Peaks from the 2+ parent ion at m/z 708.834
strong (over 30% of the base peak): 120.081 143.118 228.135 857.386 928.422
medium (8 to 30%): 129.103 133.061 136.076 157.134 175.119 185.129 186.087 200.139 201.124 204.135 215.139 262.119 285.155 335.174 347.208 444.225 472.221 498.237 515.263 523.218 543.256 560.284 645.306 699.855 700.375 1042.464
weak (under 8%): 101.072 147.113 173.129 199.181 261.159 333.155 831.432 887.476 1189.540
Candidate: GGLFNAPDFYM[+57.0215]K (favoured, 70%)
Precursor neutral mass: 1415.653 Da
Peak annotations:
Imm-F	120.081
y1-H2O	129.103
Imm-Y	136.076
y1	147.113
int(NA)	186.087
a3	200.139
b3	228.135
int(LF)	261.159
int(FN)	262.119
int(FNA)	333.155
y2	335.174
b5-NH3	472.221
y3	498.237
int(PDFY)	523.218
b6-NH3	543.256
b6	560.284
y4	645.306
y6	857.386
y7	928.422
y8	1042.464
y9	1189.540

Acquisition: Sample conditions: organism: Synechococcus; treatment: cyanophage infection. Proteins were subjected to digestion with trypsin. MS/MS on Q Exactive, fragmentation by HCD.